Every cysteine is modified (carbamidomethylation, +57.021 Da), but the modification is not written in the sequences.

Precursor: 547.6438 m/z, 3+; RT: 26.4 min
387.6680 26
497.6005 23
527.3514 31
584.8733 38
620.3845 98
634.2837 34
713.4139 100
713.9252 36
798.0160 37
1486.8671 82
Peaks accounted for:
- y9^2, 527.3514
- y10^2 +D, 584.8733
- y11^2 +A, 620.3845
- y13^2 +GE, 713.4139
Candidate: TNGEADITKPLLGRR (0.90)
Mods: none; Calculated monoisotopic mass: 1639.9006 Da; Precursor error: +5.5 ppm; Intensity explained: 53%; Backbone bonds with an ion: 4 of 14; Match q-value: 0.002; Observed mass: 1639.910 Da

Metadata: This sample is of Arabidopsis thaliana origin. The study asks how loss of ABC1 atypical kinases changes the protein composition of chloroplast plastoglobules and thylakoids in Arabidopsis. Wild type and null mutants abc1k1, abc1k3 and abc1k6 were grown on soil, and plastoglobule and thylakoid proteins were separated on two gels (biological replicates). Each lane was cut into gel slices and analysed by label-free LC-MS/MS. Sample conditions: strain: Col-0; time: 2.5 weeks growth; medium: soil, 16 hour photoperiod. Digestion protease: trypsin. Measured on Q Exactive.